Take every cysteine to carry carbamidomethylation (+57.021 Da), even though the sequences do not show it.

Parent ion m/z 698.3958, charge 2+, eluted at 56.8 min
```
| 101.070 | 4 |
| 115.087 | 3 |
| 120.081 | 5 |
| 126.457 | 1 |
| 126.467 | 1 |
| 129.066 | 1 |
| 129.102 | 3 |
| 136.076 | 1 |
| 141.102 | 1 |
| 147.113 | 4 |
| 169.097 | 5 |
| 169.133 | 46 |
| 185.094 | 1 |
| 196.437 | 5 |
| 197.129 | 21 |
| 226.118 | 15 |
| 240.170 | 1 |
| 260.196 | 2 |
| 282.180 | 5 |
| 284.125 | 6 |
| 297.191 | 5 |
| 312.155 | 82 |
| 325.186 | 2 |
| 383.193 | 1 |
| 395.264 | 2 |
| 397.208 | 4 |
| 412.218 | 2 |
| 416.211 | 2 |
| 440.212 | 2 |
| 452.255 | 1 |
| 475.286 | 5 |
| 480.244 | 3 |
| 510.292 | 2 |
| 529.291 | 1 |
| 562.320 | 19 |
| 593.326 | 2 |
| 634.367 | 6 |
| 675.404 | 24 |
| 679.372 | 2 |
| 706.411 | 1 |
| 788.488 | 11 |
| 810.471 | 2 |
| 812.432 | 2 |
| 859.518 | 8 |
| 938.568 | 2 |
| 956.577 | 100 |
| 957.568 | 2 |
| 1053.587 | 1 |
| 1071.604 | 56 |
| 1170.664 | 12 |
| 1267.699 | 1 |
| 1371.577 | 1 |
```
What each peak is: 147.113 [y1], 260.196 [y2], 475.286 [y4], 562.320 [y5], 675.404 [y6], 788.488 [y7], 859.518 [y8], 956.577 [y9], 1071.604 [y10], 1170.664 [y11], 634.367 [y12++], 129.066 [b2], 226.118 [b3], 325.186 [b4], 440.212 [b5], 129.102 [y1-H2O], 938.568 [y9-H2O], 1053.587 [y10-H2O], 101.070 [a2], 297.191 [a4], 412.218 [a5], 141.102 [internal AP-CO], 169.097 [internal AP], 169.133 [internal PV-CO], 197.129 [internal PV], 282.180 [internal PAI], 284.125 [internal DPA], 312.155 [internal PVD], 383.193 [internal APVD], 395.264 [internal PAII], 397.208 [internal DPAI], 416.211 [internal ISSQ], 480.244 [internal PVDPA], 593.326 [internal PVDPAI]
Match: GAPVDPAIISSQLK 99%
Calculated monoisotopic mass: 1394.7769 Da
Precursor mass error: +0.1 ppm
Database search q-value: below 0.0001
From protein: LsmAD domain-containing protein (SMACR_04147, A0A8S8ZR90)
Protein positions: 196-209
Precursor neutral mass: 1394.777 Da

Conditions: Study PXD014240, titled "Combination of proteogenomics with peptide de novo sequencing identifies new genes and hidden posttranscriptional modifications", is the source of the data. organism=Sordaria macrospora. Recorded for this sample: strain: R19027 (wild type); genotype: wild type; genome: PRJNA391581; material: mycelium; time: 7 days; medium: BMM liquid medium; method: trypsin digestion, pH 8. Proteins were digested with trypsin.